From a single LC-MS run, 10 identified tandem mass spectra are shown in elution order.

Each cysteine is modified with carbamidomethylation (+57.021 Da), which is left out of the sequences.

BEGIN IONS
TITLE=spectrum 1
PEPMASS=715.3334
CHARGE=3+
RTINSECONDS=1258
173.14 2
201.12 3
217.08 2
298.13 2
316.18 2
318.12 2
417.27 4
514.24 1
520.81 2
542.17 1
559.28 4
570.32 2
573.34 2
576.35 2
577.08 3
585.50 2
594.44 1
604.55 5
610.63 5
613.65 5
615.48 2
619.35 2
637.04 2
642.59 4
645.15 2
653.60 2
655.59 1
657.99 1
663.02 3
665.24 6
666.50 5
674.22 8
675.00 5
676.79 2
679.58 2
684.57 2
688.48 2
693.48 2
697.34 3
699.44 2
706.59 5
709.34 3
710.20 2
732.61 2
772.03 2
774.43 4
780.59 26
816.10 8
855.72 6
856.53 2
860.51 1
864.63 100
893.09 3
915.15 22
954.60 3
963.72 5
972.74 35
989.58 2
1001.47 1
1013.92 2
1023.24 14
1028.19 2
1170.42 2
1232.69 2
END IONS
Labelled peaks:
559.28  y5+
774.43  y7+
674.22  y12++
780.59  y14++
520.81  y14+++
816.10  y15++
864.63  y16++
915.15  y17++
972.74  y18++
1023.24  y19++
201.12  b2+
316.18  b3+
417.27  b4+
173.14  a2+
Proposed peptide: VTDTPAPDSQRSDSQPSEAR - 0.90
Error: +0.3 ppm
Backbone bonds with an ion: 9 of 19
Order taken from the database: P7-D8, S9-D13, S14-Q15, P16-R20

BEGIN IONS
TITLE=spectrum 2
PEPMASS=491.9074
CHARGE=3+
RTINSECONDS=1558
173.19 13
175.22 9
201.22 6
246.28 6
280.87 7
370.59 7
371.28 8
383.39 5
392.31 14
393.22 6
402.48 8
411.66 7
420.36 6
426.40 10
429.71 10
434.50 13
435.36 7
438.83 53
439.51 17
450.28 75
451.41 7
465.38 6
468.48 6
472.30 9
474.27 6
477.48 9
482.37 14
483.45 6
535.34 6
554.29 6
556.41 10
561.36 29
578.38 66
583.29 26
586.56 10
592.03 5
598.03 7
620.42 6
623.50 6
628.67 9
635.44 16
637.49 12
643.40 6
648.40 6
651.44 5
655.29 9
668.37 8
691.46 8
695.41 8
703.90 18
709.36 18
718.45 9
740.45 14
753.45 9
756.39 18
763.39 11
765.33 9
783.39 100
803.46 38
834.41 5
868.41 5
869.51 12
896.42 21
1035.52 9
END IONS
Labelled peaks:
175.22  y1+
246.28  y2+
450.28  y4+
578.38  y5+
691.46  y6+
1035.52  y9+
637.49  y11++
201.22  b2+
554.29  b5+
668.37  b6+
783.39  b7+
392.31  b7++
896.42  b8+
561.36  y5-NH3+
765.33  b7-H2O+
383.39  b7-H2O++
173.19  a2+
451.41  y4+ isotope
Proposed peptide: TVTHDNDLQGFAR - 0.99
Error: -0.3 ppm
Backbone bonds with an ion: 9 of 12
Order taken from the database: T1-V2, T3-H4, G10-F11

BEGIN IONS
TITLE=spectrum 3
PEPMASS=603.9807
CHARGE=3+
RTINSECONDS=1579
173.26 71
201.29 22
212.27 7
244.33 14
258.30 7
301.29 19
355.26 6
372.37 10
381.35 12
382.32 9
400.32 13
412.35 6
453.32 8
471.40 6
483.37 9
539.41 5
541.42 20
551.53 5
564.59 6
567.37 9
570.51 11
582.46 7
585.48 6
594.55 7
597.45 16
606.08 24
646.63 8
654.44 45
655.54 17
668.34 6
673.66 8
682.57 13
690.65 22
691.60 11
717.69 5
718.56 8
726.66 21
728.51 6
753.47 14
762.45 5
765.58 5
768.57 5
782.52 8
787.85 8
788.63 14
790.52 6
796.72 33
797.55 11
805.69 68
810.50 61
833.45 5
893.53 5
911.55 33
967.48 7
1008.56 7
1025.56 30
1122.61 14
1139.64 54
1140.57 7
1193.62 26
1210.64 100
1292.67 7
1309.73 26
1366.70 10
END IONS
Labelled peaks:
244.33  y2+
381.35  y3+
541.42  y4+
654.44  y5+
753.47  y6+
810.50  y7+
911.55  y8+
1025.56  y9+
1139.64  y10+
1210.64  y11+
606.08  y11++
1309.73  y12+
726.66  y14++
805.69  y16++
201.29  b2+
258.30  b3+
893.53  y8-H2O+
1008.56  y9-NH3+
1122.61  y10-NH3+
1193.62  y11-NH3+
1292.67  y12-NH3+
646.63  y12-H2O++
412.35  b5-H2O+
483.37  b6-H2O+
582.46  b7-H2O+
173.26  a2+
1140.57  y10+ isotope
Proposed peptide: TVGTAAVANNTGVLCHPK - 0.99
Error: -0.0 ppm
Backbone bonds with an ion: 14 of 17
Order taken from the database: T1-V2, P17-K18

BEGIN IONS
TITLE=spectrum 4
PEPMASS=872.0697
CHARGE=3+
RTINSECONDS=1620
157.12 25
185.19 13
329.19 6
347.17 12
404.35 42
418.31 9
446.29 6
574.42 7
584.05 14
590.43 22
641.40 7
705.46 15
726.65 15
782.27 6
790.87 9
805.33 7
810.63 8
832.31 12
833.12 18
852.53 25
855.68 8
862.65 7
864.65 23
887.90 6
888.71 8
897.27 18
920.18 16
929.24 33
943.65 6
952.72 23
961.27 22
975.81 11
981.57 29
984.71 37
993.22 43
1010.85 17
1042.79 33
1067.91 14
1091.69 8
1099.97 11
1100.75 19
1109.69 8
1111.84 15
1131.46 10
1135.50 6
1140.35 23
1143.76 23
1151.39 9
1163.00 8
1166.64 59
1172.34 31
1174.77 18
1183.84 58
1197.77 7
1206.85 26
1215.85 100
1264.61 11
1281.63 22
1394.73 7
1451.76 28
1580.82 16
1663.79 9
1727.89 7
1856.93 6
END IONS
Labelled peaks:
404.35  y3+
590.43  y5+
705.46  y6+
852.53  y7+
981.57  y8+
1109.69  y9+
1166.64  y10+
584.05  y10++
1281.63  y11+
641.40  y11++
1394.73  y12+
1451.76  y13+
726.65  y13++
1580.82  y14+
790.87  y14++
1727.89  y15+
864.65  y15++
1856.93  y16+
929.24  y16++
993.22  y17++
1042.79  y18++
1099.97  y19++
1143.76  y20++
1172.34  y21++
1215.85  y22++
185.19  b2+
329.19  b4+
1264.61  y11-NH3+
855.68  y15-H2O++
920.18  y16-H2O++
1163.00  y21-H2O++
1206.85  y22-H2O++
157.12  a2+
Proposed peptide: ALSGSDVQEM(ox)EGLDGKEFDADTRK - 0.99
Error: +0.3 ppm
Backbone bonds with an ion: 19 of 23
Order taken from the database: A1-L2, A20-D21, T22-K24

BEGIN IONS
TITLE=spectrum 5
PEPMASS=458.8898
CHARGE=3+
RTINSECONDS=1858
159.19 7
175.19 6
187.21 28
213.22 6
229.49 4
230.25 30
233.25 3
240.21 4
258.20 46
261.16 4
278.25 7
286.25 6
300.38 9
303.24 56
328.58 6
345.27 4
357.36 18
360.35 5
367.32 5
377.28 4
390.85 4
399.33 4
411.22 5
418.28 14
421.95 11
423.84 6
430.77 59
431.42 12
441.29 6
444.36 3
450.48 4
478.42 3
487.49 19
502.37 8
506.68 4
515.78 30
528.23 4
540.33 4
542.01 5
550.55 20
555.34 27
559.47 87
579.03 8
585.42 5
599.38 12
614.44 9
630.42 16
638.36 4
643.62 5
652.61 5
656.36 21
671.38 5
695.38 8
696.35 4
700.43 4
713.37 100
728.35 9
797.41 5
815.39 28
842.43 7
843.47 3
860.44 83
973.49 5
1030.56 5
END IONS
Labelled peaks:
175.19  y1+
303.24  y2+
418.28  y3+
555.34  y4+
278.25  y4++
656.36  y5+
713.37  y6+
357.36  y6++
860.44  y7+
430.77  y7++
973.49  y8+
487.49  y8++
1030.56  y9+
515.78  y9++
559.47  y10++
652.61  y11++
258.20  b2+
345.27  b3+
360.35  b7++
286.25  y2-NH3+
638.36  y5-H2O+
695.38  y6-H2O+
842.43  y7-H2O+
421.95  y7-H2O++
550.55  y10-H2O++
240.21  b2-H2O+
230.25  a2+
159.19  immonium W
Proposed peptide: AWSGLFGTHDQR - 0.99
Error: -0.1 ppm
Backbone bonds with an ion: 11 of 11
Order taken from the database: none

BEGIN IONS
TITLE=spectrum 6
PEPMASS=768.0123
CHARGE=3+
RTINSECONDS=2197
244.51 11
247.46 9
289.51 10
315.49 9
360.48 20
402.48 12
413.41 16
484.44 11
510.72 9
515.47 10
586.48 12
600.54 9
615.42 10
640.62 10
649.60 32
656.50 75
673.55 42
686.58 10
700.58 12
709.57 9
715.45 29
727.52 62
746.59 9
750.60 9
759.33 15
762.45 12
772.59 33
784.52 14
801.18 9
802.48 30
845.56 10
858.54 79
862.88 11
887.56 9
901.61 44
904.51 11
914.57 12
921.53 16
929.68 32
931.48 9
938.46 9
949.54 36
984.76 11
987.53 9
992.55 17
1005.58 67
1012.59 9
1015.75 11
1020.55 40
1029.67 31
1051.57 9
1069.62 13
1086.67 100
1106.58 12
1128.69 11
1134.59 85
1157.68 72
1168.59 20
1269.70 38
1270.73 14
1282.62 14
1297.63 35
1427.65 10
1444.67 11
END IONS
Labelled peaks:
656.50  y6+
727.52  y7+
858.54  y8+
1005.58  y9+
1168.59  y10+
1282.62  y11+
887.56  y16++
600.54  b5+
715.45  b6+
802.48  b7+
949.54  b8+
1020.55  b9+
1134.59  b10+
1297.63  b11+
649.60  b11++
1444.67  b12+
413.41  y4-NH3+
987.53  y9-H2O+
784.52  b7-H2O+
931.48  b8-H2O+
640.62  b11-H2O++
1069.62  b19-H2O++
921.53  a8+
992.55  a9+
762.45  precursor-H2O+++
Proposed peptide: GRWEADSFANYFMAPEDAPK - 0.99
Error: -0.4 ppm
Backbone bonds with an ion: 11 of 19
Order taken from the database: G1-E4, P15-K20

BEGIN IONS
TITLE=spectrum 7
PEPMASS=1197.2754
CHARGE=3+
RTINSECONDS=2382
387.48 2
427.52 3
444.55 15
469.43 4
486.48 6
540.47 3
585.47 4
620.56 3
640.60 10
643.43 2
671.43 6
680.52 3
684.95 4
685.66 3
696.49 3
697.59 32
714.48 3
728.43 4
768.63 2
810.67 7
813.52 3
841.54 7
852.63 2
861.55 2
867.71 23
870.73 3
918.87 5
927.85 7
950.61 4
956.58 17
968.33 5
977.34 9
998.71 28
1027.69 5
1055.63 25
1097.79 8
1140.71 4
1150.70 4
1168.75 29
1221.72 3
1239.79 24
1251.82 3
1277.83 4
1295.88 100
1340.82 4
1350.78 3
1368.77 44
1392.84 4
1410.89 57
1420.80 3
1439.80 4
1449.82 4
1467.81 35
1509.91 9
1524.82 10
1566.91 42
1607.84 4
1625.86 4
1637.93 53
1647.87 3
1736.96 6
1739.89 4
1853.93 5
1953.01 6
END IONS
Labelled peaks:
444.55  y4+
640.60  y6+
697.59  y7+
810.67  y8+
867.71  y9+
998.71  y10+
1097.79  y11+
1295.88  y13+
1410.89  y14+
1509.91  y15+
1566.91  y16+
1637.93  y17+
1736.96  y18+
671.43  b6+
728.43  b7+
841.54  b8+
956.58  b9+
1055.63  b10+
1168.75  b11+
1239.79  b12+
620.56  b12++
1368.77  b13+
684.95  b13++
1467.81  b14+
1524.82  b15+
1625.86  b16+
1739.89  b17+
870.73  b17++
1853.93  b18+
927.85  b18++
1953.01  b19+
977.34  b19++
680.52  y7-NH3+
1277.83  y13-H2O+
1392.84  y14-H2O+
1150.70  b11-H2O+
1221.72  b12-H2O+
1350.78  b13-H2O+
1449.82  b14-H2O+
1607.84  b16-H2O+
643.43  a6+
1140.71  a11+
1340.82  a13+
Proposed peptide: AFAEDHGLDVLAEVGTNNVAGVDPTVMGIGPVPATR - 0.99
Error: +4.5 ppm
Backbone bonds with an ion: 25 of 35
Order taken from the database: A1-H6, P24-T25, P31-V32, P33-R36

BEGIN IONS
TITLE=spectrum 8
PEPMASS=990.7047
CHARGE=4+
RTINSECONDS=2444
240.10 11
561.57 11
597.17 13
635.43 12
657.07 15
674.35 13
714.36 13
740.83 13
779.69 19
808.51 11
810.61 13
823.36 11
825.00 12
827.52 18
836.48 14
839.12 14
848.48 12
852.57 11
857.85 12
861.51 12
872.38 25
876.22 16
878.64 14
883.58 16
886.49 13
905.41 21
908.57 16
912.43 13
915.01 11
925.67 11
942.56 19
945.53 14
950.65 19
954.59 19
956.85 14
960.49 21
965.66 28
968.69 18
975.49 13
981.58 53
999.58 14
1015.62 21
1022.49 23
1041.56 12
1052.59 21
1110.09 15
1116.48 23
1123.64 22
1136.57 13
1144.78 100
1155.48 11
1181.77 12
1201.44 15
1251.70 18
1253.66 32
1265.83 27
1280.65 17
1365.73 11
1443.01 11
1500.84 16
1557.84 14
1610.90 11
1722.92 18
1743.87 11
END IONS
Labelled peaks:
635.43  y5+
878.64  y7+
1015.62  y8+
1557.84  y12+
779.69  y12++
1743.87  y14+
965.66  y15++
1116.48  y18++
1201.44  y20++
968.69  y24+++
1500.84  y25++
960.49  b9+
861.51  y7-NH3+
714.36  b7-H2O+
827.52  b8-H2O+
942.56  b9-H2O+
950.65  b18-H2O++
1144.78  y19++ or b21++
1265.83  y10+ or y21++
Proposed peptide: VTLDDTSLDPDEEEIGGMLWADYEHLHENPSLYR - 0.90
Error: +1.4 ppm
Backbone bonds with an ion: 10 of 33
Order taken from the database: V1-D9, D11-E14, I15-G16, G17-L19, A21-D22, Y23-L26, E28-N29, P30-R34

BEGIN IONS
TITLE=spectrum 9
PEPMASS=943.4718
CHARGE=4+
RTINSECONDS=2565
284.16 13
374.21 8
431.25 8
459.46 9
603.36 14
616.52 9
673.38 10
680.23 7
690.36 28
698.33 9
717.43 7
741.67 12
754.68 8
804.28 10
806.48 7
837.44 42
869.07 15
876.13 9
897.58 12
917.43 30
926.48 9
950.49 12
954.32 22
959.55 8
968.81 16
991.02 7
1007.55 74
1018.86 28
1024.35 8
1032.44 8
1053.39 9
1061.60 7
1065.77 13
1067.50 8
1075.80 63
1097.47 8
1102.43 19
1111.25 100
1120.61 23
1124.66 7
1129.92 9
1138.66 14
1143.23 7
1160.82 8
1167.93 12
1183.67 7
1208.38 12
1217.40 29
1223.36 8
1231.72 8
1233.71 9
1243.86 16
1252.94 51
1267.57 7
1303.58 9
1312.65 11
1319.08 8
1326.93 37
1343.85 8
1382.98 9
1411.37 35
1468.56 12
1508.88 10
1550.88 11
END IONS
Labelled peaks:
431.25  y4+
603.36  y6+
690.36  y7+
837.44  y8+
950.49  y9+
1007.55  y10+
1120.61  y11+
1267.57  y12+
1550.88  y15+
1303.58  y25++
698.33  b12++
1508.88  b13+
897.58  b16++
954.32  b17++
1018.86  b18++
1075.80  b19++
717.43  b19+++
1111.25  b20++
1217.40  b22++
1252.94  b23++
1382.98  b25++
1411.37  b26++
673.38  y7-NH3+
1243.86  b23-H2O++
Proposed peptide: WVASGELEHRETIVEGLENAPDAFLGLFSGDNIGK - 0.99
Error: -0.2 ppm
Backbone bonds with an ion: 17 of 34
Order taken from the database: W1-R10, E11-T12, V14-G16, P21-D22, G30-D31, N32-K35

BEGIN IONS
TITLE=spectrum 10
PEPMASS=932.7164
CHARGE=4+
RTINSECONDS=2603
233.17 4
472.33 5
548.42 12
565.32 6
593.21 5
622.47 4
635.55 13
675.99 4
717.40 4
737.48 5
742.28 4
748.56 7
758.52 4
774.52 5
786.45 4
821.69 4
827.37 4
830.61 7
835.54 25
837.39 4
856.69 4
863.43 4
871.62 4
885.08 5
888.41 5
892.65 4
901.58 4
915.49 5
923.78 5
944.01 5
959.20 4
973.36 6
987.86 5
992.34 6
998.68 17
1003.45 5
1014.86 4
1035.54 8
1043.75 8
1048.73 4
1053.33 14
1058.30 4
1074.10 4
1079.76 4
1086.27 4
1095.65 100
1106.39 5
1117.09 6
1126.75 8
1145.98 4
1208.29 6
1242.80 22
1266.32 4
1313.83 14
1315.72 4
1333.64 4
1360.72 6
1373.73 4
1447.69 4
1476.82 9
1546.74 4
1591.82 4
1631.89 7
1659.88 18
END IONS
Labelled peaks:
472.33  y4+
635.55  y5+
748.56  y6+
835.54  y7+
998.68  y8+
1095.65  y9+
548.42  y9++
1242.80  y10+
1313.83  y11+
1476.82  y12+
1546.74  b15+
1659.88  b16+
830.61  b16++
1053.33  b20++
1126.75  b21++
1208.29  b22++
1373.73  b14-NH3+
Proposed peptide: AIDGTGAFEEQGVDRIPQYGFYAFPYSIYIIAR - 0.90
Error: +0.2 ppm
Backbone bonds with an ion: 12 of 32
Order taken from the database: A1-R15, P17-G20, I30-R33

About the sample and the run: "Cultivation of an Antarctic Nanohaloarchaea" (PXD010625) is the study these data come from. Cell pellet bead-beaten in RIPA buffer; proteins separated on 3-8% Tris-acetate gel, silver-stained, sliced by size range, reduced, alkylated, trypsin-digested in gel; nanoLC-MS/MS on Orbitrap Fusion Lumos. Sample details: run type: fraction series; organism: Candidatus Nanohaloarchaeum antarcticus with Halorubrum lacusprofundi (enrichment co-culture); material: cells (whole cell protein extract); extract: SDS-PAGE gel slice, in-gel trypsin digest; fraction: gel slice below 52 kDa. Protease used: trypsin. MS/MS acquired on Orbitrap Fusion Lumos. Fragments were measured at unit resolution, so match them within 0.5 m/z.